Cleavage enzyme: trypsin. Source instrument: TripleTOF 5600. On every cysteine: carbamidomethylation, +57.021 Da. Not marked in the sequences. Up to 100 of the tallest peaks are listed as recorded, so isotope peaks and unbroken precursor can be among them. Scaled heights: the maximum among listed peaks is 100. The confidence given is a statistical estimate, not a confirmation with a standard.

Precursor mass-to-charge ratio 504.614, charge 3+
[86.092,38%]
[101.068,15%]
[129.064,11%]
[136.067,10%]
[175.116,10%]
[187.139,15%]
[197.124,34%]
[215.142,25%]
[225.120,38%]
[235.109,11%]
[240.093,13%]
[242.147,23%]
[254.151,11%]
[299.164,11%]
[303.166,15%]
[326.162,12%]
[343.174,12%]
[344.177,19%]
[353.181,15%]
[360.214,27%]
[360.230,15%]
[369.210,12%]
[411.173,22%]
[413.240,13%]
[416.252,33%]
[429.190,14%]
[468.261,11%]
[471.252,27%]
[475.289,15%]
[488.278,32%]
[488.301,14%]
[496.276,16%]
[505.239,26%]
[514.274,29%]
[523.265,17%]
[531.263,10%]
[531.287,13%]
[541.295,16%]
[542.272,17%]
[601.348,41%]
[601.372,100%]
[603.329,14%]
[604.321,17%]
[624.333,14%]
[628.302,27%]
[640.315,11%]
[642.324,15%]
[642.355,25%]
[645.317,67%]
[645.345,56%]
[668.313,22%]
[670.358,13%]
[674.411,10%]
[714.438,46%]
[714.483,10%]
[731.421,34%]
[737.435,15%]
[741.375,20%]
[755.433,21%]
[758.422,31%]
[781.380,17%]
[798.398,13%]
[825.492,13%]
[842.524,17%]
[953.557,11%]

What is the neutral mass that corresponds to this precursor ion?
1510.820 Da; that is (m/z − 1.00728) times 3.

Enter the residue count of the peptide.
13 amino acid residues.

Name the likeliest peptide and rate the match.
ELEGLQQLLQNVK - confident, 98%

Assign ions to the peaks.
215.14: a(2)
225.12: b(2)-H2O
344.18: a(3)
360.23: y(3)
413.24: y(7)-NH3++
429.19: b(4)
471.25: y(4)-NH3
488.28: y(4)
542.27: b(5)
601.37: y(5)
714.44: y(6)
781.38: b(7)-NH3
798.40: b(7)
825.49: y(7)-NH3
842.52: y(7)
953.56: y(8)-NH3

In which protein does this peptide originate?
Golgin subfamily A member 3 (GOLGA3, Q08378), residues 1317 to 1329.